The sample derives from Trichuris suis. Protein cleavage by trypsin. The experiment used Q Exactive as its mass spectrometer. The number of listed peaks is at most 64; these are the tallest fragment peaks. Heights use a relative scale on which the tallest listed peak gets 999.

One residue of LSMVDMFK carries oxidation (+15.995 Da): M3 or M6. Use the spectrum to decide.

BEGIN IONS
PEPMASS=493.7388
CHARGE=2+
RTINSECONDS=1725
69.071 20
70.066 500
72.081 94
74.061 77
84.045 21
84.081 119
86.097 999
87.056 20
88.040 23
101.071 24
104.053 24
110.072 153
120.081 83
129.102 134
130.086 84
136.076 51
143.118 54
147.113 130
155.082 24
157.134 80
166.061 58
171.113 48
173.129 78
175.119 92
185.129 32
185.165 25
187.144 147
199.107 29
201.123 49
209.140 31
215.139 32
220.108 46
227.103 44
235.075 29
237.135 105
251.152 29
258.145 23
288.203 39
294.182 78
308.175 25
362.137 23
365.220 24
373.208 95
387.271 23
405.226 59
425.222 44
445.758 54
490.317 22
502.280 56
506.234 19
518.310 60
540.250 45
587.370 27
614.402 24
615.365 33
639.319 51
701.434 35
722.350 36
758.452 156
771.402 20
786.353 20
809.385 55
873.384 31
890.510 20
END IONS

Site: M3. Peptide: LSM(ox)VDMFK. The fragment evidence, y3 at 425.222, y4 at 540.250 and y5 at 639.319, agrees with M3 but not with M6.

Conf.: high
Fragment assignments: imm L/I 86.097, y1-H2O 129.102, y1 147.113, imm K-NH3 84.081, imm V 72.081, y1-NH3 130.086, imm F 120.081, a2 173.129, y2 294.182, y7-CH4SO 809.385, y5 639.319, b2 201.123, y4 540.250, y3 425.222, y6-CH4SO 722.350, y7 873.384, imm M 104.053, int(M(ox)VD) 362.137, imm D 88.040, y6 786.353